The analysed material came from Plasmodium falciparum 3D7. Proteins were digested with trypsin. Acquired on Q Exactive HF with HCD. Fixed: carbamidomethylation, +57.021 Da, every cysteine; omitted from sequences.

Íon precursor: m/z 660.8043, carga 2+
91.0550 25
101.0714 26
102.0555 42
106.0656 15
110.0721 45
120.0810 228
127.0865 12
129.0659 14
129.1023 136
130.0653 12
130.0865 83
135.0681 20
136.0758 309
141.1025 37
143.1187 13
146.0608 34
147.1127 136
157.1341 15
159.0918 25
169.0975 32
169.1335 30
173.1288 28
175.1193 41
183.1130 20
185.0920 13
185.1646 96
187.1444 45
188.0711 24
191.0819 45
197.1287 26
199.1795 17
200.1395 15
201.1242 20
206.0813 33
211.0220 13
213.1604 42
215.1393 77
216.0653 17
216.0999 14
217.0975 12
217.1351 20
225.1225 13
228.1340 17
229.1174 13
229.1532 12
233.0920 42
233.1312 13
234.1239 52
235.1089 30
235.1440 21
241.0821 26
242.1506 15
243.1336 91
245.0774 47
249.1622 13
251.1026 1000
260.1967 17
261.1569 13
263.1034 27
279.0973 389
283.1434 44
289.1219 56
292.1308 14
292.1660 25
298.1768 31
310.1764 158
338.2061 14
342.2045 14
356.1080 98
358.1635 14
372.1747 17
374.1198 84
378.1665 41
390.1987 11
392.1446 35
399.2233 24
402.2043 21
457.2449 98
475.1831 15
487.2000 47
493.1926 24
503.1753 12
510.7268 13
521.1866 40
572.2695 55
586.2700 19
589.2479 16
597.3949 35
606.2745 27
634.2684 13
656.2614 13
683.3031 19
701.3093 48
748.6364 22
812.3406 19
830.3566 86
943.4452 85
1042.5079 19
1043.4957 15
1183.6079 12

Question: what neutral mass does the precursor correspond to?
1319.594 Da, from (m/z − 1.00728) × 2.

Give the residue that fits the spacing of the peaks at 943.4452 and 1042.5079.
The step is 99.0627; valine (V) has residue mass 99.0684 and matches it.

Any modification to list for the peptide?
No modification to report.

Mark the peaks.
102.0555  E immonium
120.0810  F immonium
129.1023  y1-H2O
130.0865  y1-NH3
136.0758  Y immonium
147.1127  y1
185.1646  internal VI-CO
213.1604  internal VI
215.1393  internal IE-CO
225.1225  internal IE-H2O
235.1089  internal DF-CO
243.1336  internal IE
245.0774  internal ED
251.1026  a2
263.1034  internal DF
279.0973  b2
292.1660  y2-H2O
310.1764  y2
342.2045  internal VIE
356.1080  internal EED-H2O
372.1747  internal IEE
374.1198  internal EED
378.1665  b3
392.1446  internal EDF
457.2449  y3
487.2000  internal IEED
521.1866  internal EEDF
572.2695  y4
683.3031  y5-H2O
701.3093  y5
812.3406  y6-H2O
830.3566  y6
943.4452  y7
1042.5079  y8

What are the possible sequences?
DYVIEEDFYK
Estimated probability: 99%

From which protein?
26S protease regulatory subunit 10B, putative (PF3D7_1306400, Q8IEQ1), residues 364 to 373.

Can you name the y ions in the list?
y1, y2, y3, y4, y5, y6, y7 and y8.